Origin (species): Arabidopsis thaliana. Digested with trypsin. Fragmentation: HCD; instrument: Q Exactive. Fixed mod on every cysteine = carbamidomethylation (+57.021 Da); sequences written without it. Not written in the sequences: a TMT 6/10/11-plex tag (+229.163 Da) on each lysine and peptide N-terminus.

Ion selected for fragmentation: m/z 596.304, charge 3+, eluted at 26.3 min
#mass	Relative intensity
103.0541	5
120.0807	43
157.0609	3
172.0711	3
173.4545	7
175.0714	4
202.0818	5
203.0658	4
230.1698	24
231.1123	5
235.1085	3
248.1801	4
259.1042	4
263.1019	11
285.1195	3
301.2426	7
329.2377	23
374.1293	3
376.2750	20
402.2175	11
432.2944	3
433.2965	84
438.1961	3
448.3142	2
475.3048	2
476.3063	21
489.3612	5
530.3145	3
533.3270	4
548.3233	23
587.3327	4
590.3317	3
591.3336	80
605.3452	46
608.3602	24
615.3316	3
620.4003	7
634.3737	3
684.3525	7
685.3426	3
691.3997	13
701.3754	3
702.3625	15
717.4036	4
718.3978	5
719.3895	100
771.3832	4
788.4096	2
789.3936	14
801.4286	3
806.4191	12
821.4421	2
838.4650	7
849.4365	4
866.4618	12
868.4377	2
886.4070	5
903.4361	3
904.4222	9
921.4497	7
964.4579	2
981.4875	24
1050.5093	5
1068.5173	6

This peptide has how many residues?
12 residues long.

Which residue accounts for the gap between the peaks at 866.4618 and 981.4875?
The observed gap, 115.0257, agrees with the residue mass of aspartate (D), 115.0269.

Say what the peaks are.
376.2750 = y1 +K; 433.2965 = y2 +G; 548.3233 = y3 +D; 605.3452 = y4 +G; 806.4191 = y6 +SN; 921.4497 = y7 +D; 329.2377 = b1 +V; 476.3063 = b2 +F; 591.3336 = b3 +D; 719.3895 = b4 +Q; 866.4618 = b5 +F; 981.4875 = b6 +D; 1068.5173 = b7 +S; 530.3145 = y3-H2O; 587.3327 = y4-H2O; 788.4096 = y6-H2O; 789.3936 = y6-NH3; 903.4361 = y7-H2O; 904.4222 = y7-NH3; 701.3754 = b4-H2O; 702.3625 = b4-NH3; 849.4365 = b5-NH3; 964.4579 = b6-NH3; 1050.5093 = b7-H2O; 301.2426 = a1; 448.3142 = a2; 691.3997 = a4; 838.4650 = a5; 172.0711 = int NG; 175.0714 = int DS-CO; 202.0818 = int SN; 203.0658 = int DS; 235.1085 = int FD-CO; 259.1042 = int SNG; 263.1019 = int FD; 374.1293 = int DSNG; 120.0807 = imm F; 230.1698 = cleaved tag

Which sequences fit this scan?
VFDQFDSNGDGK (99%)

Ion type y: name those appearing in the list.
y1, y2, y3, y4, y6 and y7.